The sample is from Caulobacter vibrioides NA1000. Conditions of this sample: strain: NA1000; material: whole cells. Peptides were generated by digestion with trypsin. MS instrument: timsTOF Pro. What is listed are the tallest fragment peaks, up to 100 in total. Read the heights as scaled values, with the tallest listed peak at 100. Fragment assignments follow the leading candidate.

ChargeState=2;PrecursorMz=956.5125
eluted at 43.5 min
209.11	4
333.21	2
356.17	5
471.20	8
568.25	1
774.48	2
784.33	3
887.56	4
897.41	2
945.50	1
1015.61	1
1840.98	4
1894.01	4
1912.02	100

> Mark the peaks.
333.21 is y3 +SVK, 774.48 is y7, 887.56 is y8 +L, 1015.61 is y9 +Q, 1840.98 is y16, 209.11 is b2 +AH, 356.17 is b3 +F, 471.20 is b4 +D, 568.25 is b5 +P, 784.33 is b7 +SE, 897.41 is b8 +I, 1912.02 is precursor

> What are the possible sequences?
AHFDPSEIQLSQLLSVK (99%)

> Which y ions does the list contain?
y3, y7, y8, y9 and y16.

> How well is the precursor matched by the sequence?
Since the calculated m/z is 956.5124, the error works out to +0.1 ppm.